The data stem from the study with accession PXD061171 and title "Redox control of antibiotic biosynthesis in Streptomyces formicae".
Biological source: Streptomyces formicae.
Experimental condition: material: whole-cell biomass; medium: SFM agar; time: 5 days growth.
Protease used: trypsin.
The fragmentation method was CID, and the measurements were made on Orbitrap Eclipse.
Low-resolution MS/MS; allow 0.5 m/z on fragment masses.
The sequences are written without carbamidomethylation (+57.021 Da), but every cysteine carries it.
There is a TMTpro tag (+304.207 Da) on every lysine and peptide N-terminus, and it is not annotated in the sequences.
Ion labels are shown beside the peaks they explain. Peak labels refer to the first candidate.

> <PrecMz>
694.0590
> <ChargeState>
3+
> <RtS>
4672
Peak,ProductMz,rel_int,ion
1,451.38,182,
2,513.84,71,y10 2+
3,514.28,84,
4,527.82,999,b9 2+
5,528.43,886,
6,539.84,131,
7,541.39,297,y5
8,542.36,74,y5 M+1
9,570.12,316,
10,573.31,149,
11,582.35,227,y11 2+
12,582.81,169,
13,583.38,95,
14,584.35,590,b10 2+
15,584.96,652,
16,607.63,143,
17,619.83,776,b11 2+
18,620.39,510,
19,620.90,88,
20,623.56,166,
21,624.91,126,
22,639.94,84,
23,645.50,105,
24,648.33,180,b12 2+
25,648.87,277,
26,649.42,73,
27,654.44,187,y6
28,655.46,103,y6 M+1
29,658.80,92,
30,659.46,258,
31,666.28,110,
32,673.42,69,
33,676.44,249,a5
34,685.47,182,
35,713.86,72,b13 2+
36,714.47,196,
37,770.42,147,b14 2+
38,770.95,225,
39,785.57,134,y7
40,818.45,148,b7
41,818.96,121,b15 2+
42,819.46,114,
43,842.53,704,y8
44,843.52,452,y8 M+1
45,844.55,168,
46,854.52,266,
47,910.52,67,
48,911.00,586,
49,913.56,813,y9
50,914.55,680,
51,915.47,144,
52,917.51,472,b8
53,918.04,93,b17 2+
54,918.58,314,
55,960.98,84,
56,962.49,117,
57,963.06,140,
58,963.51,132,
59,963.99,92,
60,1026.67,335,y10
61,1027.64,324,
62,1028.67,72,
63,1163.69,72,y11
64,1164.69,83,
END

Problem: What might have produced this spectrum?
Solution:
1. AEAAGGGVHLAGMLPVVAR	secure, 99%

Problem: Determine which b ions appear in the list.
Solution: b7, b8, b9, b10, b11, b12, b13, b14, b15 and b17.